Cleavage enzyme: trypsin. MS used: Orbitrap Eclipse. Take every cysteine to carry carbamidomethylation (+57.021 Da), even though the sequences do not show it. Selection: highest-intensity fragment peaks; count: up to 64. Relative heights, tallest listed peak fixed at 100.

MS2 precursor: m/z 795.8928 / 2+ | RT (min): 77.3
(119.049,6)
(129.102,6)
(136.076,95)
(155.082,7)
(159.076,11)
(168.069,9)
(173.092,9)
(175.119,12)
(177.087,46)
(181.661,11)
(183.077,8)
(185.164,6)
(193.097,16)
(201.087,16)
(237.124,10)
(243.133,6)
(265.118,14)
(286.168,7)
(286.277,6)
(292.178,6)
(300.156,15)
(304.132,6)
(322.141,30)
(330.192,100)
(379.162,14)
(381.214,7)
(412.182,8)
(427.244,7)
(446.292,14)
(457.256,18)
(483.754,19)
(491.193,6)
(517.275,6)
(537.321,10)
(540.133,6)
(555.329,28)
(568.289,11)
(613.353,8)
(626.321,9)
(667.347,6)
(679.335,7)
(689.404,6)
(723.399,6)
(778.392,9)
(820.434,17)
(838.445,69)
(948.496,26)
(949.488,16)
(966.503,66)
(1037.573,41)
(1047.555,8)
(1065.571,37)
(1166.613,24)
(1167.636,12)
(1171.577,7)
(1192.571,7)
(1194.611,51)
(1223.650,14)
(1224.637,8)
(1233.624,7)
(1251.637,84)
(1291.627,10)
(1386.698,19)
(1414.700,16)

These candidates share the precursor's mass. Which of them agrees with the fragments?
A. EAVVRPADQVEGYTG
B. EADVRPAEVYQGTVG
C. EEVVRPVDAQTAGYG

The peptide is EAVVRPADQVEGYTG (A).

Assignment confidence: high
Ions assigned: 136.076 Imm-Y | 159.076 y2-H2O | 173.092 a2 | 177.087 y2 | 183.077 b2-H2O | 201.087 b2 | 237.124 int(YT-CO) | 265.118 int(YT) | 300.156 b3 | 322.141 y3-H2O | 379.162 y4-H2O | 381.214 b4-H2O | 412.182 int(PADQ) | 483.754 b9^2+ | 537.321 b5-H2O | 555.329 b5 | 626.321 b12^2+ | 820.434 b8-H2O | 838.445 b8 | 948.496 b9-H2O | 966.503 b9 | 1037.573 a10 | 1047.555 b10-H2O | 1065.571 b10 | 1166.613 a11 | 1192.571 y11 | 1194.611 b11 | 1233.624 b12-H2O | 1251.637 b12 | 1291.627 y12 | 1386.698 a13 | 1414.700 b13